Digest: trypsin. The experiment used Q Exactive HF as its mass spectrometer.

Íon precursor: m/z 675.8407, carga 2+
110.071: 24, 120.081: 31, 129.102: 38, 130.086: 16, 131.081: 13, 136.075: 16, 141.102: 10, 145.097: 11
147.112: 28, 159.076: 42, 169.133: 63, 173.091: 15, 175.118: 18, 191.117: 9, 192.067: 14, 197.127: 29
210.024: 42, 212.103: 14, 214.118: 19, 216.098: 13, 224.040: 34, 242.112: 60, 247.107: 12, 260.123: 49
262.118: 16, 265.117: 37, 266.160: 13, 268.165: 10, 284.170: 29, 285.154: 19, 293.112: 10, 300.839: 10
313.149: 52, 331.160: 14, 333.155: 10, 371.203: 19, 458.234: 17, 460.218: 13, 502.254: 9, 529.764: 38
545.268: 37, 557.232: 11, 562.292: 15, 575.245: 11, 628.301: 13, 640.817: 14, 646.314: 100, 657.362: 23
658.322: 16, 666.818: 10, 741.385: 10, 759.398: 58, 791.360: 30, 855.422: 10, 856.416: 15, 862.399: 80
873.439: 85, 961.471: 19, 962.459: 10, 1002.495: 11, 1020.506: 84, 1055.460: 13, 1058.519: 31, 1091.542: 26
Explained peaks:
147.112	y1
284.170	y2
371.203	y3
458.234	y4
545.268	y5
646.314	y6
759.398	y7
873.439	y8
1020.506	y9
1091.542	y10
159.076	b2
260.123	b3
331.160	b4
129.102	y1-18
130.086	y1-17
266.160	y2-18
628.301	y6-18
741.385	y7-18
855.422	y8-18
856.416	y8-17
1002.495	y9-18
242.112	b3-18
313.149	b4-18
460.218	b5-18
575.245	b6-17
962.459	b10-18
131.081	a2
145.097	internal TA-28
173.091	internal TA
262.118	internal FN
333.155	internal AFN
110.071	immonium H
120.081	immonium F
Top candidate: TGTAFNITSSSHK - 90%
Formula: C57H91N17O21
Theoretical neutral mass: 1349.6575 Da
Matched intensity: 59%
Backbone bonds with an ion: 11 of 12
Precursor neutral mass: 1349.667 Da